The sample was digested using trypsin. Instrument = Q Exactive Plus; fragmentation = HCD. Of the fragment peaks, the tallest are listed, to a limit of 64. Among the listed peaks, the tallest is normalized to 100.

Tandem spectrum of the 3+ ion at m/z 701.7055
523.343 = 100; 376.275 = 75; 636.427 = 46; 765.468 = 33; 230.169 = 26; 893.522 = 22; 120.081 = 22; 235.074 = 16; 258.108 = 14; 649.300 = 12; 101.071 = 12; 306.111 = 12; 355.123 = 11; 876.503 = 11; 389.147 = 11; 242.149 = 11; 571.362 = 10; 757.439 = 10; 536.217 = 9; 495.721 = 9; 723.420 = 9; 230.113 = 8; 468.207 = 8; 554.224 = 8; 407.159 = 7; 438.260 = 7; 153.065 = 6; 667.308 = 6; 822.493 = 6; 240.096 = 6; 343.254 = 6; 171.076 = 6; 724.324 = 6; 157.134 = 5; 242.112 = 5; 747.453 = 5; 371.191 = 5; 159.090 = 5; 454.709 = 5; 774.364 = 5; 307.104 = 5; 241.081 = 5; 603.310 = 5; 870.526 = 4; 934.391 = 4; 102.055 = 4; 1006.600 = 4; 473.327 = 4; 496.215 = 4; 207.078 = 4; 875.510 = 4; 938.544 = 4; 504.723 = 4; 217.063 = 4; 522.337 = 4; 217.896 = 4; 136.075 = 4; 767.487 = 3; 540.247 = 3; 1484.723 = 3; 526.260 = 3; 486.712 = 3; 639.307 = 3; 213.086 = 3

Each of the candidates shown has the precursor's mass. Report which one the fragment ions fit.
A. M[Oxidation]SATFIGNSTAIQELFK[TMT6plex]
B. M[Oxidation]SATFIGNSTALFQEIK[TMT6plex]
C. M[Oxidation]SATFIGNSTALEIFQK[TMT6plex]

Answer: A

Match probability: 99%
Assignments: 101.071 imm. Q; 102.055 imm. E; 120.081 imm. F; 171.076 b_2-CH4SO; 207.078 a_2; 217.063 b_2-H2O; 230.113 internal QE-CO; 230.169 intact tag; 235.074 b_2; 240.096 internal QE-H2O; 242.112 b_3-CH4SO; 242.149 internal IQ; 258.108 internal QE; 306.111 b_3; 371.191 internal IQE; 376.275 y_1; 389.147 b_4-H2O; 407.159 b_4; 438.260 y_5-H2O^2; 523.343 y_2; 536.217 b_5-H2O; 554.224 b_5; 603.310 b_6-CH4SO; 636.427 y_3; 649.300 b_6-H2O; 667.308 b_6; 724.324 b_7; 747.453 y_4-H2O; 765.468 y_4; 875.510 y_5-H2O; 876.503 y_5-NH3; 893.522 y_5; 1006.600 y_6